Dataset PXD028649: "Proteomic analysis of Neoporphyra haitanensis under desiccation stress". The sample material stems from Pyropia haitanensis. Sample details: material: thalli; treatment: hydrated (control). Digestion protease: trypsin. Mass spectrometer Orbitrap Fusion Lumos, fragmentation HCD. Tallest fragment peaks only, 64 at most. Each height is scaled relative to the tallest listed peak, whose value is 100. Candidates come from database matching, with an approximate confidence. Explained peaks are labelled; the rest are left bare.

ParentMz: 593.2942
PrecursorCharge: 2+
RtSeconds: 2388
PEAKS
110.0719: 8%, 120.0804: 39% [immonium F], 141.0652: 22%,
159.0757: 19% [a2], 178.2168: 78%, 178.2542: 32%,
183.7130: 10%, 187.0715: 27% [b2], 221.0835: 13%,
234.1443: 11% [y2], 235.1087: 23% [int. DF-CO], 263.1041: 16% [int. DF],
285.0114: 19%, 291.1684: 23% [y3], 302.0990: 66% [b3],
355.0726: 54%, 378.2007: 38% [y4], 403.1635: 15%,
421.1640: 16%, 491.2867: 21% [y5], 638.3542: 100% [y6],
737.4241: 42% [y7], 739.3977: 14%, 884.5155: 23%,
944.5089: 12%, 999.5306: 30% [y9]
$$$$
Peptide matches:
1. ADDFVFISGSK (99%)
Elemental formula: C54H80N12O18; Precursor mass error: +2.1 ppm; Intensity explained: 59%; Cleavages seen: 8 of 10; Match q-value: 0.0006